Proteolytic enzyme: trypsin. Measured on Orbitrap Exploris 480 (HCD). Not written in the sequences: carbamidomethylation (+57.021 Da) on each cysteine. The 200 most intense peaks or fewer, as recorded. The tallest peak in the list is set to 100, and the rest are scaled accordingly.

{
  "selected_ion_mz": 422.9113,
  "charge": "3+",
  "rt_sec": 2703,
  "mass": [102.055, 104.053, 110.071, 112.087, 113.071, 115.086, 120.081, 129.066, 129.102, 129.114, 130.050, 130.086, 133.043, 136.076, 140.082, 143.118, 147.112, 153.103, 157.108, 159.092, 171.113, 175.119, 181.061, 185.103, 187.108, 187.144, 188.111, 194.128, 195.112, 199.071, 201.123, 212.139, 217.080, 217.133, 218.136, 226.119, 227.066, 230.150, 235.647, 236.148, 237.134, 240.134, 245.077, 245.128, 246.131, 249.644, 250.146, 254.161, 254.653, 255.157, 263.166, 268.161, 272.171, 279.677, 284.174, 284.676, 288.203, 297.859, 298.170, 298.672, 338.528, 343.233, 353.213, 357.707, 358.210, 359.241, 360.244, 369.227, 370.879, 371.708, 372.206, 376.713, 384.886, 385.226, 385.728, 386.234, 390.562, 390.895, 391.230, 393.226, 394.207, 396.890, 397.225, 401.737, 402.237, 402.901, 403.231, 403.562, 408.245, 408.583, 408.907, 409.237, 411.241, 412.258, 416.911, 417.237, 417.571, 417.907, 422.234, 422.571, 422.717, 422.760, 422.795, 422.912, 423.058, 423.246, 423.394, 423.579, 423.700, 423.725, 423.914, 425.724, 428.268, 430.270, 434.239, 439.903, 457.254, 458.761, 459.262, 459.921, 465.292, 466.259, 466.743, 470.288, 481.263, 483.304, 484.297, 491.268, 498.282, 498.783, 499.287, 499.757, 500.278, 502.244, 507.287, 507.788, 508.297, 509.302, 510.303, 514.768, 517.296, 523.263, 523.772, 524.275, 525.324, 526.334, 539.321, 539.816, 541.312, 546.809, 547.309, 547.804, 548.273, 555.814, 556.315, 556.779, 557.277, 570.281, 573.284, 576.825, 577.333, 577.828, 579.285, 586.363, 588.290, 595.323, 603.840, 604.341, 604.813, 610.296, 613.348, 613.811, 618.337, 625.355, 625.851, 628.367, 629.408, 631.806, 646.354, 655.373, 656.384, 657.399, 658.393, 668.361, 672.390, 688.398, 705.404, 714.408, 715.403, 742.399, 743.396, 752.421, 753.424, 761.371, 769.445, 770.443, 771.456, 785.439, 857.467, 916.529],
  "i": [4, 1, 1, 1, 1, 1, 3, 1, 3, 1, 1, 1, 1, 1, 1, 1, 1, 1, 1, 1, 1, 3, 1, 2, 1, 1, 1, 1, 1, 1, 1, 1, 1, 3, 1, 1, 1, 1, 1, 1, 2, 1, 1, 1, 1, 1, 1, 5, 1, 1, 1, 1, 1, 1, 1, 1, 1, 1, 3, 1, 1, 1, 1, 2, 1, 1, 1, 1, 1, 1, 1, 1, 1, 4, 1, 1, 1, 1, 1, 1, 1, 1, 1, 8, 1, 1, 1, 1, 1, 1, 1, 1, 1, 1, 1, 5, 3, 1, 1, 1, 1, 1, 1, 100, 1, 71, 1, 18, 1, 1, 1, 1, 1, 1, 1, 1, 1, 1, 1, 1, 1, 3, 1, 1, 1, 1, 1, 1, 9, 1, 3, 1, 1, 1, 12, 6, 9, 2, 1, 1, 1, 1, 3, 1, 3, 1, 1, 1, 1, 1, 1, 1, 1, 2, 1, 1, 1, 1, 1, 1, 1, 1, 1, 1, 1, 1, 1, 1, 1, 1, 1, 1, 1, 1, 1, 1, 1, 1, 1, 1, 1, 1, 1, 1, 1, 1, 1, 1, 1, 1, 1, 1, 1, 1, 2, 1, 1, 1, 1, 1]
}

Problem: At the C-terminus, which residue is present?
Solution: Arginine (R).

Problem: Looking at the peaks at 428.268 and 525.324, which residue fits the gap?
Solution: The interval measures 97.056 and matches proline (P), residue mass 97.053.

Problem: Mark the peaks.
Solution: 175.119 (y1) | 272.171 (y2) | 428.268 (y3) | 525.324 (y4) | 263.166 (y4^2) | 672.390 (y5) | 769.445 (y6) | 385.226 (y6^2) | 458.761 (y7^2) | 507.287 (y8^2) | 338.528 (y8^3) | 390.562 (y9^3) | 254.161 (b2) | 498.282 (b4) | 249.644 (b4^2) | 298.170 (b5^2) | 742.399 (b6) | 371.708 (b6^2) | 546.809 (b9^2) | 157.108 (y1-18) | 411.241 (y3-17) | 508.297 (y4-17) | 254.653 (y4-17^2) | 655.373 (y5-17) | 752.421 (y6-17) | 376.713 (y6-17^2) | 576.825 (y9-17^2) | 237.134 (b2-17) | 470.288 (a4) | 714.408 (a6) | 416.911 (parent-18^3) | 417.237 (parent-17^3) | 422.912 (parent^3) | 217.133 (int PF-28) | 245.128 (int PF) | 112.087 (imm R-17) | 120.081 (imm F) | 129.114 (imm R) | 218.136 (int PF-28+i) | 246.131 (int PF+i) | 250.146 (b4^2+i) | 255.157 (y4-17^2+i) | 298.672 (b5^2+i) | 385.728 (y6^2+i) | 390.895 (y9^3+i) | 391.230 (y9^3+2i) | 417.571 (parent-17^3+i) | 417.907 (parent-17^3+2i) | 423.246 (parent^3+i) | 423.579 (parent^3+2i) | 423.914 (parent^3+3i) | 459.262 (y7^2+i) | 499.287 (b4+i) | 507.788 (y8^2+i) | 509.302 (y4-17+i) | 510.303 (y4-17+2i) | 547.309 (b9^2+i) | 743.396 (b6+i) | 753.424 (y6-17+i) | 770.443 (y6+i)

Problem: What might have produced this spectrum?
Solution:
1. PRPFPFPRPR | 99%